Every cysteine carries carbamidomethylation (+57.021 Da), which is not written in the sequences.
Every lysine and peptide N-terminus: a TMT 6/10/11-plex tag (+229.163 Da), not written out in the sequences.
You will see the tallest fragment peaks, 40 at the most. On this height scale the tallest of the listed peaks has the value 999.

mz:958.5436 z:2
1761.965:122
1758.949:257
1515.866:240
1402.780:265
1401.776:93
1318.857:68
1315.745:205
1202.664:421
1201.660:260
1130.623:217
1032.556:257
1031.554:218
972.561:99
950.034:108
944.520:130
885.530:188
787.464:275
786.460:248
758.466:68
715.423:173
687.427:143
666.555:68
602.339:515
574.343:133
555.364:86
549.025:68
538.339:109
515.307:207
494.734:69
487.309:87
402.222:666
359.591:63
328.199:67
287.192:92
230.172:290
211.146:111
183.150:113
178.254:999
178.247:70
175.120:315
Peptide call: GDLSIAVSTGGSSPIVAR
Confidence: very high
PTMs: only the fixed ones
Theoretical neutral mass: 1915.0577 Da
Mass error: +7.8 ppm
Protein: precorrin-2 dehydrogenase (Dhaf_3356, B8G2M4)
Location: 121-138
Stretches of unproven order: T9-G10, G11-S13, P14-A17
Peak assignments: 175.120 y1 | 183.150 internal PI-CO | 211.146 internal PI | 230.172 whole tag | 287.192 b1 | 328.199 y3-NH3 | 402.222 b2 | 487.309 a3 | 515.307 b3 | 538.339 y5-NH3 | 555.364 y5 | 574.343 a4 | 602.339 b4 | 687.427 a5 | 715.423 b5 | 758.466 a6 | 786.460 b6 | 885.530 b7 | 944.520 y10 | 950.034 precursor-NH3++ | 972.561 b8 | 1031.554 y11 | 1032.556 y11 isotope | 1130.623 b10 | 1201.660 y13 | 1401.776 y15

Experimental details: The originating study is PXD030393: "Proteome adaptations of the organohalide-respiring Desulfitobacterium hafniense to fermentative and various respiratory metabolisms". The sample was taken from Desulfitobacterium hafniense DCB-2. The sample: strain: DCB-2; material: cells; extract: OFF-Gel peptide fraction; fraction: 08. Proteolysis: trypsin. Instrument: Orbitrap Fusion Lumos; fragmentation: HCD.